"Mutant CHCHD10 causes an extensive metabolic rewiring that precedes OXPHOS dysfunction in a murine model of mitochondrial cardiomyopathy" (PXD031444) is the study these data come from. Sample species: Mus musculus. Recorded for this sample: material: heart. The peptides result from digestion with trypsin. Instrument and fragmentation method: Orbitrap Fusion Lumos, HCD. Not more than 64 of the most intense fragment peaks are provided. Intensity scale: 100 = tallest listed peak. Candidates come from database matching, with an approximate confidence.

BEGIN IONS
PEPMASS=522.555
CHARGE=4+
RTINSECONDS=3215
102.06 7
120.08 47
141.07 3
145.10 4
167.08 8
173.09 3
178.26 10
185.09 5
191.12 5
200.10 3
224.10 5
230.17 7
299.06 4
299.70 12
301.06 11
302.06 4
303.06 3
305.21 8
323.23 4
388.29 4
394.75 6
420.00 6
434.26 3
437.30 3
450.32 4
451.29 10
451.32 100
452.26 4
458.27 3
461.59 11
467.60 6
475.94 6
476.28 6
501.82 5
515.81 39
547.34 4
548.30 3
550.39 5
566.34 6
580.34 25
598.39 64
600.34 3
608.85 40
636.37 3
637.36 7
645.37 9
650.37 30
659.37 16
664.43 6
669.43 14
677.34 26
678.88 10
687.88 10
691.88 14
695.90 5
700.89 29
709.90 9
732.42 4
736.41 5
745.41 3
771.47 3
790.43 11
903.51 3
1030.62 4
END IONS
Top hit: [+304.2071]-REVVLEEGTTAFK[+304.2071], probability 99%
Modifications: a TMTpro tag on the N-terminus and a TMTpro tag on K13
Monoisotopic mass: 2086.1920 Da
Explained intensity: 65%
Observed mass: 2086.191 Da
Ions assigned:
ion	m/z
y1	451.32
y2	598.39
y2^2	299.70
y3	669.43
y9^2	650.37
b4^2	394.75
b5^2	451.29
b6	1030.62
b6^2	515.81
b7^2	580.34
b8^2	608.85
b9^2	659.37
b10^2	709.90
b11^2	745.41
b4-NH3	771.47
b10-H2O^2	700.89
b11-H2O^2	736.41
int TA-CO	145.10
int TA	173.09
Imm-E	102.06
Imm-F	120.08
cleaved tag	305.21